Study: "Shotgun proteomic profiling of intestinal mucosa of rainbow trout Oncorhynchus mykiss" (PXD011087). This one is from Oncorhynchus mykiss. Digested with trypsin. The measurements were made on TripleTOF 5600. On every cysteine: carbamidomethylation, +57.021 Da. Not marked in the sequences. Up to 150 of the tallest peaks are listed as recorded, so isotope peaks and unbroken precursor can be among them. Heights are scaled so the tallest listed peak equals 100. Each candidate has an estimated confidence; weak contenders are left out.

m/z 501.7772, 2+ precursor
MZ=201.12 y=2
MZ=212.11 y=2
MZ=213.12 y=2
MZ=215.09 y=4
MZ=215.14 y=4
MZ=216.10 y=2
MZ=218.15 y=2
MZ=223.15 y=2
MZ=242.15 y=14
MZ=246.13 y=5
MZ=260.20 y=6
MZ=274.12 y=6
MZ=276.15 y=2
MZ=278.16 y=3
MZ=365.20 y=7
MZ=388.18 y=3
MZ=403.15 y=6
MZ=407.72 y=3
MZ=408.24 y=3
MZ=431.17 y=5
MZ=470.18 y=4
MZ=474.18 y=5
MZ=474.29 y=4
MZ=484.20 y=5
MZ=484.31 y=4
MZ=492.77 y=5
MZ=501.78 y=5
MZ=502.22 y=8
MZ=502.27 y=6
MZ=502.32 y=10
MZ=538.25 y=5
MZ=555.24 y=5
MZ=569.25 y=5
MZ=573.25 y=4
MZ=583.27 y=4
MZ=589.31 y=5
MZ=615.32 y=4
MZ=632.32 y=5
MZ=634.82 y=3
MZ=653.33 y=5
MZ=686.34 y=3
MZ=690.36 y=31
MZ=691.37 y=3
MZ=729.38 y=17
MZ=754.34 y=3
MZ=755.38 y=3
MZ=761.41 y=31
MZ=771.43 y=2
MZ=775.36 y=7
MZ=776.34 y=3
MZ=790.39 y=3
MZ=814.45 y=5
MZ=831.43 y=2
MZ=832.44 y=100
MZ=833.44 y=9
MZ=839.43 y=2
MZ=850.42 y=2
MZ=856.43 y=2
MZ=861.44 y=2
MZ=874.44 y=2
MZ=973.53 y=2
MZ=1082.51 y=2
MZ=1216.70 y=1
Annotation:
- 474.29: y4
- 589.31: y5
- 690.36: y6
- 761.41: y7
- 832.44: y8
- 242.15: b3
- 856.43: b9
- 407.72: y8-18^2
- 492.77: parent-18^2
- 501.78: parent^2
- 403.15: int. ATDD
- 691.37: y6 M+1
- 833.44: y8 M+1
Potential peptides:
  GIAATDDVLK | near certain
Mods: none
Formula: C43H75N11O16
Mass error: +0.5 ppm
Matched intensity: 53%
Species: Oncorhynchus mykiss
Stretches of unproven order: G1-I2, D7-L9